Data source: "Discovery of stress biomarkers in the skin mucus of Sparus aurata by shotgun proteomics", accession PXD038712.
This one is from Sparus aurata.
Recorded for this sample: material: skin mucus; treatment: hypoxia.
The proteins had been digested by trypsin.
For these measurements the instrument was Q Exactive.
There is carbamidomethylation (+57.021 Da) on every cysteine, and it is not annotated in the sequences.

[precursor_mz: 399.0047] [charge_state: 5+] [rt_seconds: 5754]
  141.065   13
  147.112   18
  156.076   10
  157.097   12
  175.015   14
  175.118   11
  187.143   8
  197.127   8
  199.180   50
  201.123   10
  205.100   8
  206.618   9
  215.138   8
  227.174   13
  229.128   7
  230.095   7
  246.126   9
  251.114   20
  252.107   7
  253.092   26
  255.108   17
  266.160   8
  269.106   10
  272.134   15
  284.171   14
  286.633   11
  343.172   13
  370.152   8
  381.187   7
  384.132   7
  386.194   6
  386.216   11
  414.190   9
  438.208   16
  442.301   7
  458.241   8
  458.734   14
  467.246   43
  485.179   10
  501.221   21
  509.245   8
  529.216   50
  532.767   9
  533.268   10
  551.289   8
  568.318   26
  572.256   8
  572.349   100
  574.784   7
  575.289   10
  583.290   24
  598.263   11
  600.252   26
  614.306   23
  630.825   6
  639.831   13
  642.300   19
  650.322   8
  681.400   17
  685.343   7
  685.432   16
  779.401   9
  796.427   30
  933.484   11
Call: ADRPCILTMHDIGLNHK, near certain
Modifications: only the fixed ones
Chemical formula: C84H139N27O25S2
Share of listed intensity explained: 41%
Cleavages seen: 11 of 16
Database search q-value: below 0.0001
Protein match: N-myc downstream regulated 1a (NDRG1, A0A671Y858)
Observed mass: 1989.987 Da
Fragment ions: [(147.112, "y1"), (284.171, "y2"), (568.318, "y5"), (681.400, "y6"), (796.427, "y7"), (933.484, "y8"), (467.246, "y8²⁺"), (532.767, "y9²⁺"), (583.290, "y10²⁺"), (639.831, "y11²⁺"), (343.172, "b3"), (600.252, "b5"), (266.160, "y2-H2O"), (381.187, "y3-NH3"), (551.289, "y5-NH3"), (779.401, "y7-NH3"), (458.241, "y8-H2O²⁺"), (458.734, "y8-NH3²⁺"), (630.825, "y11-H2O²⁺"), (572.256, "a5"), (370.152, "int. TMH"), (384.132, "int. MHD"), (414.190, "int. RPC"), (485.179, "int. TMHD"), (529.216, "int. DRPC"), (533.268, "y9²⁺ iso1")]